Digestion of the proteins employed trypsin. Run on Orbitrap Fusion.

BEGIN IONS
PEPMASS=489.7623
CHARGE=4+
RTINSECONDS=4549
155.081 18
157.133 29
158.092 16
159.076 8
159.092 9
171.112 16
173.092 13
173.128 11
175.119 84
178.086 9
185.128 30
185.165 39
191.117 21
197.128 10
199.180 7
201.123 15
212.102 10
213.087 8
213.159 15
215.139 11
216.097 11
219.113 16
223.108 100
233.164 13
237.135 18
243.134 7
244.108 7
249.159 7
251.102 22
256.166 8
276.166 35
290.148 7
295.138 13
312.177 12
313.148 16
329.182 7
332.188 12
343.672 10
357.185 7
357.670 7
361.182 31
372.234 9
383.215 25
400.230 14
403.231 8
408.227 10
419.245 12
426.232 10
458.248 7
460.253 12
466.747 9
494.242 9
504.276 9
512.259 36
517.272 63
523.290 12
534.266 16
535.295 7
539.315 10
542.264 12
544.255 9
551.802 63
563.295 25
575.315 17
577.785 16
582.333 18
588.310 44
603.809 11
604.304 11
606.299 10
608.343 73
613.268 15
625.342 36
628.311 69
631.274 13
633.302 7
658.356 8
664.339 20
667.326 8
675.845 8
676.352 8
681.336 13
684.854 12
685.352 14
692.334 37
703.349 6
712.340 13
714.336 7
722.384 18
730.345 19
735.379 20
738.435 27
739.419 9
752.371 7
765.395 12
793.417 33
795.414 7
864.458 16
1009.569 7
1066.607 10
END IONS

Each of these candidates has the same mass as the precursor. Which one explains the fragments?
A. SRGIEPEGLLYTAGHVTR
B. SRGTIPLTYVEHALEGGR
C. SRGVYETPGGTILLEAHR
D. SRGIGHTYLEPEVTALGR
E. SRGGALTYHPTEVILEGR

SRGVYETPGGTILLEAHR, listed as C.

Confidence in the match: 0.99
Peaks accounted for:
  175.119 y1
  692.334 b6
  512.259 y4
  625.342 y5
  738.435 y6
  383.215 y3
  563.295 b5
  664.339 a6
  582.333 y11²⁺
  313.148 int TPGG
  158.092 y1-NH3
  400.230 b4
  312.177 y2
  216.097 int GGT
  1066.607 y10
  212.102 int PGG
  426.232 int PGGTI
  539.315 int PGGTIL
  544.255 b11-H2O²⁺
  372.234 a4
  494.242 y4-H2O
  1009.569 y9
  329.182 int GGTI